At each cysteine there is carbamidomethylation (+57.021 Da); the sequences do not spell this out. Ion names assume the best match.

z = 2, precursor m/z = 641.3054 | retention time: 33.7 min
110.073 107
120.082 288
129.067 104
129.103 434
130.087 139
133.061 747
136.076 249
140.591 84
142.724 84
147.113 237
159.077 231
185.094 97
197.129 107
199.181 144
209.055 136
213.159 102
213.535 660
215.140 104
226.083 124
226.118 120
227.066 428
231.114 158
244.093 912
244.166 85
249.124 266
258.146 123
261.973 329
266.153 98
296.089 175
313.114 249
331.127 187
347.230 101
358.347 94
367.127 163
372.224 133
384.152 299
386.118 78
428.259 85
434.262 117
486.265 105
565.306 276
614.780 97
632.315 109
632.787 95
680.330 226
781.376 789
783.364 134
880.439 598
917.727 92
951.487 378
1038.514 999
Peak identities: 129.103: y(1)-H2O, 130.087: y(1)-NH3, 147.113: y(1), 159.077: int. SA, 226.083: b(2)-H2O, 227.066: b(2)-NH3, 244.093: b(2), 258.146: int. SAV, 313.114: b(3)-H2O, 331.127: b(3), 347.230: y(3), 384.152: b(4)-H2O, 434.262: y(4), 565.306: y(5), 632.787: prec-NH3²⁺, 680.330: y(6), 781.376: y(7), 880.439: y(8), 951.487: y(9), 1038.514: y(10)
Interpretation: DQSAVTDMSSLK
Posterior probability: 99%
Modified residues: none | Calculated monoisotopic mass: 1280.5918 Da | Precursor error: +3.4 ppm | Share of listed intensity explained: 57% | Bond coverage: 9 of 11 | Protein: Phospholipase B-like (plbd1a, B3DJ80) | Species: Danio rerio | Measured neutral mass: 1280.596 Da

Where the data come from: The sample comes from Danio rerio. Recorded for this sample: material: gastrointestinal tract. Proteolysis: trypsin. Fragmentation was carried out by HCD, with Q Exactive HF as the instrument.